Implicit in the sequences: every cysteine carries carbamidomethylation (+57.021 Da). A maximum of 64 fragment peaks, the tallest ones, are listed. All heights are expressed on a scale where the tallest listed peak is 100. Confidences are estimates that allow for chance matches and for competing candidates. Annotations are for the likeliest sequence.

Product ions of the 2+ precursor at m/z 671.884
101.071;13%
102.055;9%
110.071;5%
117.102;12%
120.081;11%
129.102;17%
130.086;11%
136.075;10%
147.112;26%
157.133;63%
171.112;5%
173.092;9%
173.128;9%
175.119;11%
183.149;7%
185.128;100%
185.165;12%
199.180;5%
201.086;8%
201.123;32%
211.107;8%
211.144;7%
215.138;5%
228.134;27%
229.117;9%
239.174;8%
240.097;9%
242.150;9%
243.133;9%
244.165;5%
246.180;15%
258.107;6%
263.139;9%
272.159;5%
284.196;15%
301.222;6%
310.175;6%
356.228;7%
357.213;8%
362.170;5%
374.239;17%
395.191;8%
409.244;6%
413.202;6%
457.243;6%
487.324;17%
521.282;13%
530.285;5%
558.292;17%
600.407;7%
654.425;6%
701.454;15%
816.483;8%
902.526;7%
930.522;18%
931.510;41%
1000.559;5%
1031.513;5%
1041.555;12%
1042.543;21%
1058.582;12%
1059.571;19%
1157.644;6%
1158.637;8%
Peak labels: 147.112 [y1], 246.180 [y2], 374.239 [y3], 487.324 [y4], 600.407 [y5], 701.454 [y6], 816.483 [y7], 931.510 [y8], 1059.571 [y9], 530.285 [y9²⁺], 1158.637 [y10], 185.128 [b2], 284.196 [b3], 129.102 [y1-H2O], 130.086 [y1-NH3], 356.228 [y3-H2O], 357.213 [y3-NH3], 1041.555 [y9-H2O], 1042.543 [y9-NH3], 521.282 [y9-H2O²⁺], 157.133 [a2], 215.138 [internal-TL], 228.134 [internal-VQ], 242.150 [internal-LQ], 101.071 [immonium Q]
Matches: {"ALVQN[Deamidated]DTLLQVK": "moderate", "ALVQ[Deamidated]NDTLLQVK": "very low"}
The fragments leave the site open.
Protein match: Histone H1.10 (H1-10, Q92522)
Taxon: Homo sapiens
Measured neutral mass: 1341.753 Da

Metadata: Source organism: Homo sapiens. Sample details: method: strong cation exchange fractionation; extract: strong cation exchange peptide fraction; fraction: SCX fraction 3. Proteins were subjected to digestion with trypsin. For these spectra the fragmentation method was HCD.